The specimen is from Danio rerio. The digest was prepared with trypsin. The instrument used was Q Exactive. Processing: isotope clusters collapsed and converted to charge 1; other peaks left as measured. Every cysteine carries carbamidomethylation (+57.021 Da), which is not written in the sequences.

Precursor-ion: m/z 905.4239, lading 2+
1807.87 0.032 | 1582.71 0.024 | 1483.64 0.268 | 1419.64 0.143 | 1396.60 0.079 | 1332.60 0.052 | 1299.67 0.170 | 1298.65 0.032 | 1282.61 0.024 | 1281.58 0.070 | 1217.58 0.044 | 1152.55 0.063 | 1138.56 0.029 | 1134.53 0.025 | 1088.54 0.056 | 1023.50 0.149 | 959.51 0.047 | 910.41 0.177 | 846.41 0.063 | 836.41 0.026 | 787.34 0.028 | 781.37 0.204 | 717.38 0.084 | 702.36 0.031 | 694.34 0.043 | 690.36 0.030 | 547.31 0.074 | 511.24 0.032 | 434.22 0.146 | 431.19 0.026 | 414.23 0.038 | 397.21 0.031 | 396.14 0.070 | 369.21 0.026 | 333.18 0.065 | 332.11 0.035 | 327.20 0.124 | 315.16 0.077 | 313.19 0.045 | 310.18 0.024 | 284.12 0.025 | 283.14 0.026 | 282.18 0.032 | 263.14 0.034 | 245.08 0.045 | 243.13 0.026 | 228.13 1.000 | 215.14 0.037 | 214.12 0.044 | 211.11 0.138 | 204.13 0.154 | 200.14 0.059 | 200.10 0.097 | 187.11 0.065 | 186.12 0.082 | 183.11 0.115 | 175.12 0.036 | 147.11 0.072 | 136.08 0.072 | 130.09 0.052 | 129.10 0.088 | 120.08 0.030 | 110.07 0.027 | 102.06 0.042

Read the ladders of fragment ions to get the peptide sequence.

The uncharged mass of the precursor at m/z 905.4239 (2+) is 1808.833 Da.

Stepping through the y ions from the C-terminus, beginning from water plus a proton (19.018):
y1 147.11: +128.09 = K
y2 204.13: +57.02 = G
y3 333.18: +129.05 = E
y4 434.22: +101.04 = T
y5 547.31: +113.09 = L/I
y6 694.34: +147.03 = M(+15.99)
y7 781.37: +87.03 = S
y8 910.41: +129.04 = E
y9 1023.50: +113.09 = L/I
y10 1152.55: +129.05 = E
y11 1281.58: +129.03 = E
y12 1396.60: +115.02 = D
y13 1483.64: +87.04 = S
y14 1582.71: +99.07 = V
Delta (MH+ - last y): 227.13 = a mass that would fit A + R, or L/I + N, or Q + V

Take a proton (1.007) as the start and read the b series from the N-terminus:
b2 228.13: +227.12 = a mass that would fit A + R, or L/I + N, or Q + V
b3 327.20: +99.07 = V
b4 414.23: +87.03 = S
b 787.34: +373.11 = an unread stretch

Reading, N- to C-terminus: {227.12}VSDEELESM(+15.99)LTEGK (unresolved stretches are given as masses). Read L as L or I.

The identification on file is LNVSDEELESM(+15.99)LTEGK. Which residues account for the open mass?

LN accounts for the 227.12 gap (calc. 227.127).
Calculated mass 1808.835 Da; observed 1808.833 Da.

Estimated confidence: 0.99
Assignments:
* 102.06 = imm E
* 129.10 = y1-H2O
* 130.09 = y1-NH3
* 147.11 = y1
* 186.12 = y2-H2O
* 187.11 = y2-NH3
* 200.14 = a2
* 204.13 = y2
* 211.11 = b2-NH3
* 214.12 = int. NV
* 215.14 = int. LT
* 228.13 = b2
* 243.13 = int. EL
* 245.08 = int. DE
* 310.18 = b3-NH3
* 315.16 = y3-H2O
* 327.20 = b3
* 332.11 = int. SDE
* 333.18 = y3
* 397.21 = b4-NH3
* 414.23 = b4
* 434.22 = y4
* 547.31 = y5
* 694.34 = y6
* 717.38 = y7-CH4SO
* 781.37 = y7
* 787.34 = b7
* 846.41 = y8-CH4SO
* 910.41 = y8
* 959.51 = y9-CH4SO
* 1023.50 = y9
* 1088.54 = y10-CH4SO
* 1134.53 = y10-H2O
* 1152.55 = y10
* 1217.58 = y11-CH4SO
* 1281.58 = y11
* 1396.60 = y12
* 1419.64 = y13-CH4SO
* 1483.64 = y13
* 1582.71 = y14